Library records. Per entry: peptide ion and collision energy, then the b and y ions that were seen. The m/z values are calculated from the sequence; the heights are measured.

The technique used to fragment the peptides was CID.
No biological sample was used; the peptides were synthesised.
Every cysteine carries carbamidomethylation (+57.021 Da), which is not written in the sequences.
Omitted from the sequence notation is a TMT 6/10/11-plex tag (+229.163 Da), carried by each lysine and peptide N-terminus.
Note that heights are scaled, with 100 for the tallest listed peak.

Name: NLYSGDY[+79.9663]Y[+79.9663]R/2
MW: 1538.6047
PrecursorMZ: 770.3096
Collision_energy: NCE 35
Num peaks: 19
344.213 51 b1
388.606 5 y4++
417.117 1 y5++
418.149 4 y2
457.297 68 b2
460.633 1 y6++
542.165 1 y7++
598.707 3 y8++
620.361 98 b3
661.178 94 y3
707.393 73 b4
776.205 6 y4
833.227 47 y5
879.441 100 b6
920.259 75 y6
1083.322 47 y7
1122.471 14 b7
1196.406 24 y8
1365.500 24 b8

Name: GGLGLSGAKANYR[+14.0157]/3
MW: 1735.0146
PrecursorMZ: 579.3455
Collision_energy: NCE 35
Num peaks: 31
189.135 14 y1
233.624 3 y3++
287.192 8 b1
344.213 8 b2
352.198 5 y2
447.772 8 y5++
457.297 24 b3
466.241 7 y3
483.290 9 y6++
511.801 20 y7++
514.319 46 b4
537.278 18 y4
555.317 25 y8++
600.379 47 b9++
611.859 10 y9++
627.403 35 b5
635.898 37 b10++
640.370 38 y10++
692.919 93 b11++
696.912 14 y11++
714.435 24 b6
725.422 22 y12++
771.456 13 b7
774.451 100 b12++
842.493 8 b8
894.536 4 y5
965.573 3 y6
1022.594 6 y7
1109.626 6 y8
1279.732 2 y10
1392.816 1 y11

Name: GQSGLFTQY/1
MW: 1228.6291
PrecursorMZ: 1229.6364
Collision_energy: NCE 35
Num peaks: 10
415.250 9 b2
502.282 12 b3
558.256 1 y4
559.304 25 b4
671.340 2 y5
672.388 52 b5
819.456 73 b6
920.504 51 b7
943.452 1 y8
1048.562 100 b8

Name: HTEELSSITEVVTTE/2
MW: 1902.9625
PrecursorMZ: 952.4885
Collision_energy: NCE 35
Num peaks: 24
350.156 1 y3
449.224 2 y4
507.259 2 b7++
548.293 2 y5
563.801 2 b8++
597.319 2 b3
614.325 10 b9++
677.335 1 y6
678.846 65 b10++
726.362 4 b4
728.380 100 b11++
777.914 37 b12++
778.383 24 y7
828.438 22 b13++
839.446 7 b5
878.962 8 b14++
891.467 1 y8
926.478 5 b6
1013.510 4 b7
1126.594 15 b8
1227.642 4 b9
1356.684 9 b10
1455.753 13 b11
1554.821 9 b12

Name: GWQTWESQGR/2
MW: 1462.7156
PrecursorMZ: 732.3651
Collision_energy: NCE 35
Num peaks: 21
232.140 3 y2
287.192 14 b1
288.640 3 y5++
360.199 5 y3
381.680 1 y6++
447.231 71 y4
473.271 26 b2
496.233 1 y8++
576.274 15 y5
589.273 1 y9++
601.330 48 b3
702.377 54 b4
762.353 25 y6
863.401 38 y7
888.457 37 b5
991.459 24 y8
1017.499 100 b6
1104.531 16 b7
1177.538 14 y9
1232.590 9 b8
1289.611 19 b9

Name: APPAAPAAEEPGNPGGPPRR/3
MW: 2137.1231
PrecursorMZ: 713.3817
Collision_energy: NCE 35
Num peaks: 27
291.677 1 y5++
301.207 12 b1
368.714 9 y7++
425.736 1 y8++
454.246 2 y9++
502.773 42 y10++
525.326 1 y4
566.350 4 b4
582.347 1 y5
631.815 1 y12++
637.387 21 b5
639.369 2 y6
667.334 2 y13++
736.421 3 y7
751.379 11 y15++
786.898 3 y16++
805.477 3 b7
822.416 6 y17++
870.942 11 y18++
876.514 3 b8
919.469 100 y19++
982.513 10 b19++
1004.538 7 y10
1005.557 13 b9
1133.581 2 y11
1134.599 16 b10
1402.716 1 b13

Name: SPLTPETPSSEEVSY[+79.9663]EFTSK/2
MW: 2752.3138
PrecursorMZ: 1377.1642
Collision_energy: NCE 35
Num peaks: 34
463.308 13 y2
527.339 30 b3
564.355 4 y3
628.387 100 b4
711.424 16 y4
725.440 4 b5
764.344 6 y10++
840.466 28 y5
851.377 5 y12++
854.482 46 b6
899.903 16 y13++
950.427 1 y14++
955.530 24 b7
1014.948 18 y15++
1052.583 17 b8
1063.474 14 y16++
1083.496 35 y6
1113.998 9 y17++
1139.615 14 b9
1170.528 46 y7
1219.067 43 y19++
1226.647 39 b10
1269.597 62 y8
1355.689 46 b11
1398.639 26 y9
1484.732 23 b12
1527.682 4 y10
1583.800 25 b13
1614.714 13 y11
1670.832 5 b14
1701.746 16 y12
1798.799 66 y13
1899.846 15 y14
1913.862 3 b15

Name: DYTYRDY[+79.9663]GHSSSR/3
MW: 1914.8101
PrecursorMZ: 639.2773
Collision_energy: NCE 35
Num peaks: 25
262.151 4 y2
345.197 12 b1
349.183 5 y3
436.215 9 y4
437.166 4 y7++
464.740 11 b5++
494.680 6 y8++
508.260 6 b2
522.253 23 b6++
572.730 10 y9++
573.274 10 y5
609.308 33 b3
630.295 100 y6
643.768 1 b7++
654.262 5 y10++
672.279 7 b8++
740.808 6 b9++
772.371 6 b4
784.324 3 b10++
786.317 18 y12++
827.840 4 b11++
871.356 11 b12++
873.325 8 y7
988.352 6 y8
1043.500 2 b6